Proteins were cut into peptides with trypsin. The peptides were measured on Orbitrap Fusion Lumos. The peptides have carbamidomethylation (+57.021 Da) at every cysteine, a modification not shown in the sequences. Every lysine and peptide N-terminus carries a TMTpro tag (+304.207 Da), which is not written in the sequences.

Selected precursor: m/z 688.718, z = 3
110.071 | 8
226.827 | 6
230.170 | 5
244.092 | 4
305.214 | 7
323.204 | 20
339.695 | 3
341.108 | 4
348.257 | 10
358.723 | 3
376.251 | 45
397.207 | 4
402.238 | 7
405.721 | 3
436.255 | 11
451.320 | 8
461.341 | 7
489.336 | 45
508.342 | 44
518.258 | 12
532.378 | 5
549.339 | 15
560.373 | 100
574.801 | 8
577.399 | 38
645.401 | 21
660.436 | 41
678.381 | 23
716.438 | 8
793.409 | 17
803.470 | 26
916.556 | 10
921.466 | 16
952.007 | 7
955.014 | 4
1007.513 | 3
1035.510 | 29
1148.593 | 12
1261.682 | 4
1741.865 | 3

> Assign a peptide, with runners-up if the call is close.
{"MLEDQNLISAHGK": "almost certain"}

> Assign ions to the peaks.
508.34 y2; 1035.51 b6; 803.47 y5; 678.38 b3; 645.40 y3; 323.20 y3(2+); 793.41 b4; 921.47 b5; 549.34 b2; 1148.59 b7; 436.26 b1; 916.56 y6; 451.32 y1; 110.07 imm H; 716.44 y4; 402.24 y5(2+); 305.21 intact tag; 244.09 internal DQ; 1261.68 b8; 358.72 y4(2+); 1007.51 a6